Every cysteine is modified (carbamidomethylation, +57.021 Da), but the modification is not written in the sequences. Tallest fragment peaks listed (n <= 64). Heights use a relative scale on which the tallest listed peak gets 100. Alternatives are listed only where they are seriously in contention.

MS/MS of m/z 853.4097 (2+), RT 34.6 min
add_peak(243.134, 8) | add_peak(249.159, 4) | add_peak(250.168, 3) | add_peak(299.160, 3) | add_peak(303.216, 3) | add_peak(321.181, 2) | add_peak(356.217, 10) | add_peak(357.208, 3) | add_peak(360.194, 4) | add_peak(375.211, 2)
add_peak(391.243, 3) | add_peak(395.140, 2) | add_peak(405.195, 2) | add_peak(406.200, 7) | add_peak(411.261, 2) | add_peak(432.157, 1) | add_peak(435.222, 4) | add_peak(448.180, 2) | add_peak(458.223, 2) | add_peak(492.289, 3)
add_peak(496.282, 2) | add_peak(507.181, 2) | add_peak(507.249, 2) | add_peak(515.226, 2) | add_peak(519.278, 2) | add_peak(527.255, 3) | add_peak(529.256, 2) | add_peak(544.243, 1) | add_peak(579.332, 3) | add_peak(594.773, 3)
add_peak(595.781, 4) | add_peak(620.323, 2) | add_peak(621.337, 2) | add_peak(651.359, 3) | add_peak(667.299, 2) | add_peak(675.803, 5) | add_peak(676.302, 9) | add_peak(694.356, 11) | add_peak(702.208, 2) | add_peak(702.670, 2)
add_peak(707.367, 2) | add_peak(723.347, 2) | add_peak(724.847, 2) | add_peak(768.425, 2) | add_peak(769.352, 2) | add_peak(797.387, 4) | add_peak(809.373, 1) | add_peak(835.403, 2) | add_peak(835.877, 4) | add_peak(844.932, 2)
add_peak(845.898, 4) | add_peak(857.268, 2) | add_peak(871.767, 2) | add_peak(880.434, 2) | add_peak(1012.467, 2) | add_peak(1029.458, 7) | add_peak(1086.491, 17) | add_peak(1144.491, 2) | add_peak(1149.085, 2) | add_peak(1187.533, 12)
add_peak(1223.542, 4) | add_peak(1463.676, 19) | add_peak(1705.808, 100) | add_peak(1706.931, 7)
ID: LELYTGGYDDFEKR [99%]
Chemical formula: C77H112N18O26; Precursor error: +3.1 ppm; Matched intensity: 65%; Residues whose order the peaks leave open: L1-E2, G7-Y8, F11-E12, K13-R14
Peak annotations:
243.134: b2
303.216: y2
356.217: b3
406.200: internal ELY
435.222: internal LYTG
515.226: y8^2+
519.278: b4
579.332: y4
620.323: b5
667.299: y11-17^2+
675.803: y11^2+
694.356: y5
723.347: y12-18^2+
809.373: y6
1012.467: b9
1029.458: y8
1086.491: y9
1187.533: y10
1463.676: y12
1705.808: precursor

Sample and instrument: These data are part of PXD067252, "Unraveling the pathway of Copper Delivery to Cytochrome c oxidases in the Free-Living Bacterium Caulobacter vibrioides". Biological source: Caulobacter vibrioides NA1000. Sample conditions: strain: NA1000; material: whole cells. Protease for the digest: trypsin. Analysis was carried out on timsTOF Pro.